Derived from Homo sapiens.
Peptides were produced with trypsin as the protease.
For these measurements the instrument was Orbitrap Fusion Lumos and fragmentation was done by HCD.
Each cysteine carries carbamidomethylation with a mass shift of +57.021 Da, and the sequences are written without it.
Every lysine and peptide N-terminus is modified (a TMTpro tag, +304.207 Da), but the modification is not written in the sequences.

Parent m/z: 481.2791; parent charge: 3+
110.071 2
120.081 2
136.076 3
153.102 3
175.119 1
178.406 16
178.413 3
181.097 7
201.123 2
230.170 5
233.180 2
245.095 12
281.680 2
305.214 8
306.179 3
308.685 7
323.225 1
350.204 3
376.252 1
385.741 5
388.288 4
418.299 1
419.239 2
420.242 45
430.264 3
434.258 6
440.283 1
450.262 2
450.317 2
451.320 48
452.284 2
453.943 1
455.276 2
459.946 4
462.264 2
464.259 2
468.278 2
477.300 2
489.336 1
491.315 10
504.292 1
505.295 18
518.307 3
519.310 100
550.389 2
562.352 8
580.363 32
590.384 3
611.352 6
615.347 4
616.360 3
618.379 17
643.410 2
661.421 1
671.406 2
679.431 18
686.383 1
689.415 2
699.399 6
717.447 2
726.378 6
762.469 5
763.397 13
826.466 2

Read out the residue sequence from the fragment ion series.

From precursor m/z 481.2791 and charge 3+, the neutral mass comes to 1440.815 Da.

y series | from C-terminus | start H2O + H+ (19.018):
y1 451.320: +432.302 = K(+304.21)
y2 580.363: +129.043 = E
y3 679.431: +99.068 = V
y4 826.466: +147.035 = M(+15.99)
Taking the last y ion from MH+ leaves 615.36 = residues not identified by this step

b series, read from the N-terminus, starting from a proton (1.007):
b1 420.242: +419.235 = D with the terminal +304.21
b2 519.310: +99.068 = V
b3 616.360: +97.050 = P
b4 763.397: +147.037 = M(+15.99)
The last b ion falls 660.42 short of MH+ minus water, which corresponds to residues not identified by this step

The matching sequence is DVPM(ox)VEK, which has a calculated mass of 1440.814 Da.

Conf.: firm
Peak labels:
245.10  PM(ox) internal
281.68  y_2-H2O^2
305.21  cleaved tag
420.24  b_1
430.26  y_5-CH4SO^2
451.32  y_1
459.95  prec-CH4SO^3
462.26  y_5^2
491.32  a_2
519.31  b_2
562.35  y_2-H2O
580.36  y_2
616.36  b_3
661.42  y_3-H2O
679.43  y_3
699.40  b_4-CH4SO
762.47  y_4-CH4SO
763.40  b_4
826.47  y_4